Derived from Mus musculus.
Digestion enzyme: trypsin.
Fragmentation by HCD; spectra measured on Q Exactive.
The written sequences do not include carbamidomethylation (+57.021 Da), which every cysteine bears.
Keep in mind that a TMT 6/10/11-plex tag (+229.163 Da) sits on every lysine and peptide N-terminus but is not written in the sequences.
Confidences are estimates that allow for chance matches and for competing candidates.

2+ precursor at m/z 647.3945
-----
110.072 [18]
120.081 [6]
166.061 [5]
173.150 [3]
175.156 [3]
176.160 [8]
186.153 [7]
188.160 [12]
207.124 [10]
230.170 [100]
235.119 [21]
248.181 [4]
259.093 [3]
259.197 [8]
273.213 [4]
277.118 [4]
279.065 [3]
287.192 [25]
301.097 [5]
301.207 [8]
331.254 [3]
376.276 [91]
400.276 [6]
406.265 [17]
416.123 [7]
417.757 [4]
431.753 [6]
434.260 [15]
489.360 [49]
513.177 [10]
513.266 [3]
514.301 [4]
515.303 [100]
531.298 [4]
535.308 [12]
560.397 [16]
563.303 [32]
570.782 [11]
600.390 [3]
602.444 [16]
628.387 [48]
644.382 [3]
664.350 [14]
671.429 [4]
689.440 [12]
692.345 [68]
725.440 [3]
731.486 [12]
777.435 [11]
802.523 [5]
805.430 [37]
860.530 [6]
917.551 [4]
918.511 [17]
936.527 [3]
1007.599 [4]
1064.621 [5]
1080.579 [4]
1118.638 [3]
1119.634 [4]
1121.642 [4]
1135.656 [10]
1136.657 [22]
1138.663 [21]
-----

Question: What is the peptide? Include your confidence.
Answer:
- GFEEIIK (prob. 0.99)

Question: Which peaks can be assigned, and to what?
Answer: 230.170 cleaved tag | 376.276 y1 | 692.345 b4 | 489.360 y2 | 805.430 b5 | 563.303 b3 | 287.192 b1 | 918.511 b6 | 406.265 a2 | 602.444 y3 | 434.260 b2 | 664.350 a4 | 535.308 a3 | 731.486 y4 | 777.435 a5 | 259.197 a1 | 120.081 imm. F | 860.530 y5 | 277.118 internal FE | 1007.599 y6 | 259.093 internal EE